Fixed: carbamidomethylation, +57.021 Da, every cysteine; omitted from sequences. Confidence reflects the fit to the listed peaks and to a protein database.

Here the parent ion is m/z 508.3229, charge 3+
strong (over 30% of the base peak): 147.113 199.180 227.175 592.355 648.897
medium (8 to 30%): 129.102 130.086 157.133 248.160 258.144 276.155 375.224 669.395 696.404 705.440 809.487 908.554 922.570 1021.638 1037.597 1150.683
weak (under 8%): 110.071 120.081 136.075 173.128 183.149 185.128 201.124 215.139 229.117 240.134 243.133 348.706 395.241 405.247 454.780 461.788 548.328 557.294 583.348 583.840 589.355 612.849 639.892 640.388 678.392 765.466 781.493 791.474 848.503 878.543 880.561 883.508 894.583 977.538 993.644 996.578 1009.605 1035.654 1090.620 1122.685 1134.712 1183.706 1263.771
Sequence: LIIPLREVTIVEK
How sure: very strong
PTMs: none
Mass error: -1.7 ppm
Intensity explained: 65%
Bonds covered: 8 of 12
Stretches of unproven order: P4-V8
Identified fragments:
- y1-H2O, 129.10
- y1-NH3, 130.09
- y1, 147.11
- internal VT-CO, 173.13
- a2, 199.18
- internal VT, 201.12
- internal TI, 215.14
- b2, 227.18
- internal EV, 229.12
- y2-H2O, 258.14
- y2, 276.16
- y3, 375.22
- y10^3, 395.24
- y10-H2O^2, 583.35
- y10-NH3^2, 583.84
- y5, 589.36
- y10^2, 592.36
- y11-H2O^2, 639.89
- y11-NH3^2, 640.39
- y11^2, 648.90
- internal PLREVT, 696.40
- y12^2, 705.44
- b9, 1035.65
- y10, 1183.71

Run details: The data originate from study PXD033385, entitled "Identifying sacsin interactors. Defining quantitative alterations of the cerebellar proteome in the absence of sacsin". The study's record names Homo sapiens and Mus musculus. Experimental condition: strain: C57BL/6; material: cerebellum; genotype: wild type; extract: whole tissue lysate (8 M urea); method: Orbitrap Exploris 480. The proteins were cleaved with trypsin. Ion dissociation was performed by HCD.